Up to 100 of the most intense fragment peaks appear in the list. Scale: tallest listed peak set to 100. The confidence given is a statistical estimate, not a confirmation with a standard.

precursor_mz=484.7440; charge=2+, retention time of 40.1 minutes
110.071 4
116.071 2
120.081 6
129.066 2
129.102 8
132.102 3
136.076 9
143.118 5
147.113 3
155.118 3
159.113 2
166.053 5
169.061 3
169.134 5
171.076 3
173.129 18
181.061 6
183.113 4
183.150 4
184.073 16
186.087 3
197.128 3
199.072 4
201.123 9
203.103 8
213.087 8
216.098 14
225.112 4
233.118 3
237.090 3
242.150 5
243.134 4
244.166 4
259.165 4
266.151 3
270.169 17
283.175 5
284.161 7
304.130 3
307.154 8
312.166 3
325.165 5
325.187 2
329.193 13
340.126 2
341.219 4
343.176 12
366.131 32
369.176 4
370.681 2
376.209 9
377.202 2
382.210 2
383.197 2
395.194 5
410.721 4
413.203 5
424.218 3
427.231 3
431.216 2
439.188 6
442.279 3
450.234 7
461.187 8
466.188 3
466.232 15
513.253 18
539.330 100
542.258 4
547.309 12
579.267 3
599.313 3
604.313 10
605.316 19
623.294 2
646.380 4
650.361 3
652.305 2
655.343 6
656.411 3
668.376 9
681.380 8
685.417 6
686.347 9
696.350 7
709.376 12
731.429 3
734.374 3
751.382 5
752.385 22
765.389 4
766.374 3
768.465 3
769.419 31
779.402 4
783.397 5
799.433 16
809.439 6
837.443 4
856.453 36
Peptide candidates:
1. GQQLDSHAL (90%)
Calculated monoisotopic mass: 967.4723 Da | Precursor mass error: +1.2 ppm | Explained intensity: 5% | Bonds covered: 5 of 8 | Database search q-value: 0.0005 | Source protein: BTB/POZ domain-containing protein 9 (BTBD9, Q96Q07) | Protein positions: 580-588 | Protein's organism: Homo sapiens | Neutral mass: 967.473 Da | Residues the ladder does not order: G1-Q2, S6-A8
Interpreted peaks: [(110.071, "imm. H"), (132.102, "y1"), (169.061, "b2-NH3"), (186.087, "b2"), (383.197, "y7-H2O²⁺"), (427.231, "b4"), (542.258, "b5"), (655.343, "y6"), (765.389, "y7-H2O"), (766.374, "y7-NH3"), (783.397, "y7")]

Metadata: organism=Homo sapiens. Conditions of this sample: material: primary tumor tissue (colon); clinical group: gastrointestinal stromal tumor; extract: HLA class I peptides (W6/32 immunoprecipitation). Protease treatment was omitted before the peptides were measured. The instrument was Orbitrap Ascend.